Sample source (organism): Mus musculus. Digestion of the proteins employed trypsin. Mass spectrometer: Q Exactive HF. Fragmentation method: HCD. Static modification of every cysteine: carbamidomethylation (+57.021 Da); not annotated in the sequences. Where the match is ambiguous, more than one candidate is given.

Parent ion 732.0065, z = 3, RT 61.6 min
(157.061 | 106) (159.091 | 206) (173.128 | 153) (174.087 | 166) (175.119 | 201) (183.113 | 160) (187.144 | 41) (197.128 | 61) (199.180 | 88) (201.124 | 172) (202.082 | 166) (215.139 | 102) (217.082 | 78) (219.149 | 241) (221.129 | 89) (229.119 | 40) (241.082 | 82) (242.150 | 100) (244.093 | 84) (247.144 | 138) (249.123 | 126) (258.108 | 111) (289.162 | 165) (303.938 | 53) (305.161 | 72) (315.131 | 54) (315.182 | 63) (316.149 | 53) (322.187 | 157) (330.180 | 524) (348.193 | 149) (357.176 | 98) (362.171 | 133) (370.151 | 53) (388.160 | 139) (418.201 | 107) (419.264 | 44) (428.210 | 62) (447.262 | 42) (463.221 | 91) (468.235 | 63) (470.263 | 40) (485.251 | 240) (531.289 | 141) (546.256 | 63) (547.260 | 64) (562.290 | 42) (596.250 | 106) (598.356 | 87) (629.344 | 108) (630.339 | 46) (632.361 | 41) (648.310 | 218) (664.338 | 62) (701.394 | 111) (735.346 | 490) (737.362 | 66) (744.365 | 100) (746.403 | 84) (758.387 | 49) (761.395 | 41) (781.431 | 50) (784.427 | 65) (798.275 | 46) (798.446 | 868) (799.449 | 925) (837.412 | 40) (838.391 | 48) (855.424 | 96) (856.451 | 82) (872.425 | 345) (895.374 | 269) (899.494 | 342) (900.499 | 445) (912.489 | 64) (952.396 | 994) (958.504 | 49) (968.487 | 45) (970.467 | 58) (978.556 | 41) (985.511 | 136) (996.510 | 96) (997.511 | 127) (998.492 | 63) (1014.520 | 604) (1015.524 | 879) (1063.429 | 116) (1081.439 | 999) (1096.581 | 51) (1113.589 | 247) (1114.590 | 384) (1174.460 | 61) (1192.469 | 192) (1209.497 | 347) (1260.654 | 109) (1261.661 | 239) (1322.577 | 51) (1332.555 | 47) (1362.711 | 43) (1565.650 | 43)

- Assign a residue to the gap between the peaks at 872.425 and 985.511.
  For a gap of 113.086, the match is leucine or isoleucine (L/I), with residue mass 113.084.

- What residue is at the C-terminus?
  That is arginine (R).

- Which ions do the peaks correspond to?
  W immonium = 159.091, a_2 = 174.087, y_1 = 175.119, b_2 = 202.082, y_2-NH3 = 305.161, internal-QEG = 315.131, y_4-NH3²⁺ = 316.149, y_2 = 322.187, internal-IDQ = 357.176, b_3-H2O = 370.151, b_3 = 388.160, internal-IDQL = 470.263, y_3 = 485.251, y_9-H2O²⁺ = 596.250, b_5 = 629.344, y_4 = 648.310, y_5 = 735.346, b_6 = 744.365, b_7 = 872.425, y_6 = 895.374, y_7 = 952.396, b_8-NH3 = 968.487, b_8 = 985.511, y_8-H2O = 1063.429, y_8 = 1081.439, y_9-NH3 = 1192.469, y_9 = 1209.497, y_10 = 1322.577, y_12 = 1565.650

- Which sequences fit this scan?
  1. NSWKIDQLQEGCSYYFR	0.99
Further peaks fit a co-eluting peptide: VTFVDTPGIIENR [z=2] - b_2 = 201.124, y_2 = 289.162, b_3 = 348.193, y_3 = 418.201, b_4 = 447.262, y_4 = 531.289, b_5 = 562.290, y_6 = 701.394, y_7 = 798.446, y_8 = 899.494, y_9 = 1014.520, y_10 = 1113.589, y_11 = 1260.654